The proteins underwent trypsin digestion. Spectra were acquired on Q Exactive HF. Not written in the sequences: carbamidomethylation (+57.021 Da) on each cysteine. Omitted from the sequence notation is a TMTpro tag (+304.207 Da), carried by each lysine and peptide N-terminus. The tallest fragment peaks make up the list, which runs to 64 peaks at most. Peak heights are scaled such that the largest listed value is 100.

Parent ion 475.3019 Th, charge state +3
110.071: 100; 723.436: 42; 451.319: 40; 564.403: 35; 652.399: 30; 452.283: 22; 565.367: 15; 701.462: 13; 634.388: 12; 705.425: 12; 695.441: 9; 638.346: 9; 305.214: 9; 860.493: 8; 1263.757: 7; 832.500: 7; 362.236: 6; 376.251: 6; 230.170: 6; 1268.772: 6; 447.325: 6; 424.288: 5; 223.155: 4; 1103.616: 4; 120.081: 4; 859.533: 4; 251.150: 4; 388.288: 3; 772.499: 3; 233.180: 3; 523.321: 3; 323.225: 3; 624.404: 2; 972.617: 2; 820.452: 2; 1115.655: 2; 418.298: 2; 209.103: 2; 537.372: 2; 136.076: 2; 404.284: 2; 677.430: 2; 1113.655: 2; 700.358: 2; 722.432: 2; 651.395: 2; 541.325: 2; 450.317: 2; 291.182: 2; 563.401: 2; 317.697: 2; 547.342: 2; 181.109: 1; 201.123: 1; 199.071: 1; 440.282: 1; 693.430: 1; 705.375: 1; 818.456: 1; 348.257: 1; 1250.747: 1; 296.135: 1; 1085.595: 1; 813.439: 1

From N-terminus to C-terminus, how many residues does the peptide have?
The peptide has 7 residues.

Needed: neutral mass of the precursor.
1422.884 Da, where the mass equals 3 times (m/z − 1.00728).

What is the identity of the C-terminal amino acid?
K, that is, lysine.

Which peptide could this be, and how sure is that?
FLSAHLK
Conf.: confident, 99%

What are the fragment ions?
110.071: imm(H)
120.081: imm(F)
181.109: int(AH-CO)
201.123: int(LS)
209.103: int(AH)
223.155: int(HL-CO)
251.150: int(HL)
296.135: int(SAH)
305.214: cleaved tag
424.288: a1
451.319: y1
452.283: b1
537.372: a2
564.403: y2
565.367: b2
624.404: a3
634.388: b3-H2O
652.399: b3
695.441: a4
701.462: y3
705.425: b4-H2O
723.436: b4
772.499: y4
832.500: a5
859.533: y5
860.493: b5
972.617: y6